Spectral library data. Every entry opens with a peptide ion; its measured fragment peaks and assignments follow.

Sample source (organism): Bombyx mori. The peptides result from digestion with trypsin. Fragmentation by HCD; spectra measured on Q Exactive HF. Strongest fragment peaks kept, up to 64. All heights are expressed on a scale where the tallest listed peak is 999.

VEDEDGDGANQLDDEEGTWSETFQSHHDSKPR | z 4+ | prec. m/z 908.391
120.081; 251 <imm(F)>
126.056; 532
127.040; 142
129.103; 852
136.076; 677
138.056; 722
147.114; 173
159.092; 368 <imm(W)>
168.066; 255
171.077; 142
175.120; 286 <y1>
181.098; 143
186.077; 238
201.125; 477 <a2>
204.088; 880
226.120; 158
229.120; 422 <b2>
229.156; 999
232.142; 168
243.110; 195 <internal NQ>
245.078; 212 <internal ED>
272.174; 247 <y2>
292.131; 331
314.136; 152
344.147; 189 <b3>
357.251; 501
366.141; 155
475.228; 363
487.301; 287 <y4>
565.718; 140
574.297; 276
588.219; 142 <b5>
670.332; 133 <y11(2+)>
687.386; 417
689.374; 140
734.856; 149 <y12(2+)>
739.389; 182 <y6>
760.267; 158 <b7>
778.371; 592 <y13(2+)>
783.466; 320
843.476; 307
871.410; 476 <y14(2+)>
875.379; 158
888.319; 164 <b9>
901.754; 138
902.085; 283
903.882; 248 <precursor-18(4+)>
904.135; 380 <precursor-17(4+)>
904.383; 420 <precursor-17(4+) 13C>
921.932; 169 <y15(2+)>
950.446; 759 <y16(2+)>
963.484; 158 <y8>
972.530; 140
1014.961; 318 <y17(2+)>
1070.481; 133 <y18-18(2+)>
1079.489; 183 <y18(2+)>
1130.424; 173 <b11>
1134.811; 150 <y30(3+)>
1137.002; 246 <y19(2+)>
1183.004; 138
1185.508; 149 <y20-18(2+)>
1194.516; 567 <y20(2+)>
1247.553; 170
1251.060; 189 <y21(2+)>
Estimated probability: 99%